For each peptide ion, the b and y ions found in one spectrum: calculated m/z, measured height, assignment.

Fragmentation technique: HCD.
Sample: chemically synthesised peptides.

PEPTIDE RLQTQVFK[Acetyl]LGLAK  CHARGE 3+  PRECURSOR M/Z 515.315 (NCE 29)
147.113, Intensität 10 "y1"
199.629, Intensität 1 "b3++"
218.150, Intensität 12 "y2"
250.153, Intensität 2 "b4++"
270.192, Intensität 7 "b2"
314.182, Intensität 10 "b5++"
331.234, Intensität 7 "y3"
336.226, Intensität 5 "y6++"
363.716, Intensität 4 "b6++"
388.255, Intensität 28 "y4"
398.251, Intensität 28 "b3"
409.760, Intensität 31 "y7++"
459.295, Intensität 4 "y8++"
499.299, Intensität 17 "b4"
501.340, Intensität 46 "y5"
522.303, Intensität 7 "b8++"
578.846, Intensität 4 "b9++"
607.356, Intensität 1 "b10++"
627.357, Intensität 83 "b5"
663.898, Intensität 2 "b11++"
671.445, Intensität 54 "y6"
699.417, Intensität 4 "b12++"
726.426, Intensität 42 "b6"
818.513, Intensität 100 "y7"
873.494, Intensität 14 "b7"
917.582, Intensität 33 "y8"
1043.600, Intensität 6 "b8"
1045.641, Intensität 2 "y9"
1213.705, Intensität 2 "b10"

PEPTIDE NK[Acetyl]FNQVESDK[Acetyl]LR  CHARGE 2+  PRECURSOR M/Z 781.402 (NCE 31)
175.119, Intensität 14 "y1"
285.156, Intensität 100 "b2"
288.203, Intensität 5 "y2"
387.201, Intensität 2 "b6++"
432.224, Intensität 32 "b3"
458.309, Intensität 20 "y3"
546.267, Intensität 3 "b4"
573.336, Intensität 8 "y4"
660.367, Intensität 34 "y5"
674.326, Intensität 6 "b5"
773.394, Intensität 3 "b6"
789.410, Intensität 60 "y6"
888.479, Intensität 51 "y7"
1016.537, Intensität 27 "y8"
1130.580, Intensität 79 "y9"
1277.648, Intensität 96 "y10"

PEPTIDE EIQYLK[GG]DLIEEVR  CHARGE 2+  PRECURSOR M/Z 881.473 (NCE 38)
175.119, Intensität 32 "y1"
243.134, Intensität 8 "b2"
274.187, Intensität 21 "y2"
371.193, Intensität 32 "b3"
403.230, Intensität 25 "y3"
532.273, Intensität 31 "y4"
534.256, Intensität 11 "b4"
645.357, Intensität 29 "y5"
758.441, Intensität 69 "y6"
873.468, Intensität 100 "y7"
1115.605, Intensität 82 "y8"
1228.690, Intensität 57 "y9"
1391.753, Intensität 55 "y10"

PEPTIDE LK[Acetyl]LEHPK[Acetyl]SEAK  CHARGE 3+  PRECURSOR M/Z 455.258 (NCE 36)
147.113, Intensität 31 "y1"
218.150, Intensität 40 "y2"
284.197, Intensität 53 "b2"
347.193, Intensität 2 "y3"
351.195, Intensität 15 "y6++"
397.281, Intensität 11 "b3"
419.725, Intensität 20 "y7++"
434.225, Intensität 25 "y4"
465.774, Intensität 1 "b7++"
484.246, Intensität 26 "y8++"
526.324, Intensität 4 "b4"
540.788, Intensität 5 "y9++"
604.330, Intensität 20 "y5"
625.841, Intensität 8 "y10++"
663.382, Intensität 6 "b5"
701.383, Intensität 100 "y6"
838.442, Intensität 8 "y7"
967.484, Intensität 6 "y8"
1080.568, Intensität 2 "y9"

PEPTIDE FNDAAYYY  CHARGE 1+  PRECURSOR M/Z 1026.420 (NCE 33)
182.081, Intensität 2 "y1"
262.119, Intensität 34 "b2"
345.145, Intensität 27 "y2"
377.146, Intensität 100 "b3"
448.183, Intensität 38 "b4"
508.208, Intensität 2 "y3"
519.220, Intensität 25 "b5"
682.283, Intensität 8 "b6"
845.346, Intensität 1 "b7"

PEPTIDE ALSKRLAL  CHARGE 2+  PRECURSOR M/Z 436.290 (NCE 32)
132.102, Intensität 6 "y1"
185.128, Intensität 15 "b2"
203.139, Intensität 2 "y2"
272.160, Intensität 1 "b3"
278.682, Intensität 3 "b5++"
300.713, Intensität 1 "y5++"
335.224, Intensität 5 "b6++"
344.229, Intensität 22 "y6++"
370.742, Intensität 3 "b7++"
400.771, Intensität 20 "y7++"
472.324, Intensität 8 "y4"
556.357, Intensität 13 "b5"
600.419, Intensität 13 "y5"
669.441, Intensität 7 "b6"
687.451, Intensität 100 "y6"
740.478, Intensität 1 "b7"
800.535, Intensität 5 "y7"